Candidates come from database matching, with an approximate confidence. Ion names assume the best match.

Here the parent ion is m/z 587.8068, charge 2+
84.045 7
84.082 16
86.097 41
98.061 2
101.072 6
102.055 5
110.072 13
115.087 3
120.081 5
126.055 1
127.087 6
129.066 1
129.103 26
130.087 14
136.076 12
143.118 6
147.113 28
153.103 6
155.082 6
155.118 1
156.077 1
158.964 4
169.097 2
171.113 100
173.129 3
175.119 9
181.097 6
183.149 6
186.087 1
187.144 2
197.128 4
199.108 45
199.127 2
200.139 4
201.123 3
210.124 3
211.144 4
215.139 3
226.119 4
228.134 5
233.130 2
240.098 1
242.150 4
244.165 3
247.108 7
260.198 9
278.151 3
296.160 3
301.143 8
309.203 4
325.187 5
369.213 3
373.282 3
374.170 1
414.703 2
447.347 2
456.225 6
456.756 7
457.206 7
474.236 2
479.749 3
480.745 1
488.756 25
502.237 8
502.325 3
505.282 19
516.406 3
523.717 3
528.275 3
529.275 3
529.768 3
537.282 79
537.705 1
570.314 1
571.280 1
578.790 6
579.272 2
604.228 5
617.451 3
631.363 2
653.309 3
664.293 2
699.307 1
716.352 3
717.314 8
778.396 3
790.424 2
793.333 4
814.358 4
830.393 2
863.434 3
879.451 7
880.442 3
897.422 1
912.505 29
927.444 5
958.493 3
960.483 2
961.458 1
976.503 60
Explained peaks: y1+ 147.113, y2+ 260.198, y3+ 373.282, y4+ 502.325, y5+ 631.363, y6+ 778.396, y7+ 879.451, y8+ 976.503, y8++ 488.756, y9++ 537.282, b2+ 199.108, b3+ 296.160, y1-H2O+ 129.103, y1-NH3+ 130.087, y8-CH4SO+ 912.505, y8-H2O+ 958.493, y8-CH4SO++ 456.756, y8-H2O++ 479.749, y9-CH4SO++ 505.282, y9-H2O++ 528.275, b2-H2O+ 181.097, b3-H2O+ 278.151, a2+ 171.113, int. PTM(ox)EE 604.228, int. PTM(ox)EEI 717.314, immonium E-H2O 84.045, immonium K-NH3 84.082, immonium L/I 86.097, immonium E 102.055
Sequence: TPPTM(ox)EEILK
Reliability: 99%
Other contenders: none
Modifications: oxidation on M5; Matched intensity: 69%; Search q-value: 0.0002; Order not shown by the fragments: none

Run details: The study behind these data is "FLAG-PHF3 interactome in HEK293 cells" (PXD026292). Derived from Homo sapiens. Experimental condition: strain: HEK293T; material: cells (anti-FLAG immunoprecipitate); treatment: empty vector control; time: 48 h after transfection; extract: glycine eluate, trypsin digest. Digestion of the proteins employed trypsin. Setup: Q Exactive, HCD.